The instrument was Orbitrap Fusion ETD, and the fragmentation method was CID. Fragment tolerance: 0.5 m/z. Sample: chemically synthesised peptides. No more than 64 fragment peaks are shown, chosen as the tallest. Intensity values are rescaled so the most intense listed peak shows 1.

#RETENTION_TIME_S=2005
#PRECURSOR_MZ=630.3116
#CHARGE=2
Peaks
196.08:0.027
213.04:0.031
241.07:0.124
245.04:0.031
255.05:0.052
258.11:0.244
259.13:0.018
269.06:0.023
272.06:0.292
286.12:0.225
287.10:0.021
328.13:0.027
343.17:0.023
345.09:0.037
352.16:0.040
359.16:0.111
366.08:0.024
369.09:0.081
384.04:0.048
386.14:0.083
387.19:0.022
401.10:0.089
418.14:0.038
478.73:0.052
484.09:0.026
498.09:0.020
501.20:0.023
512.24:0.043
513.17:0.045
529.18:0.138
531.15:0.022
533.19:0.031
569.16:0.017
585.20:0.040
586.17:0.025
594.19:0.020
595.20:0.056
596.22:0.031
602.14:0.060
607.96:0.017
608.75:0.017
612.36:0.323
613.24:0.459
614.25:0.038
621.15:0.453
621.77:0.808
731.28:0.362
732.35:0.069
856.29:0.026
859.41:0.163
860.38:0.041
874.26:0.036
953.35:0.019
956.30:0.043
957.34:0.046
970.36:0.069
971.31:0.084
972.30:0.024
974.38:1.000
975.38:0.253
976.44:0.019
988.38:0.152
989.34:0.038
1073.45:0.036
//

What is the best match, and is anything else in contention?
1. WVDQTPFNPR, firm, 99%

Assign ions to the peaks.
255.05 is y2-NH3, 258.11 is a2, 272.06 is y2, 286.12 is b2, 369.09 is y3-NH3, 386.14 is y3, 387.19 is y3 isotope, 401.10 is b3, 501.20 is a4, 512.24 is b4-NH3, 529.18 is b4, 533.19 is y4, 613.24 is b5-NH3 or y5-NH3, 621.15 is parent-H2O++, 731.28 is y6, 732.35 is y6 isotope, 856.29 is b7-H2O, 859.41 is y7, 860.38 is y7 isotope, 874.26 is b7, 956.30 is y8-H2O, 957.34 is y8-NH3, 970.36 is b8-H2O, 971.31 is b8-NH3, 972.30 is b8-NH3 isotope, 974.38 is y8, 975.38 is y8 isotope, 988.38 is b8, 989.34 is b8 isotope, 1073.45 is y9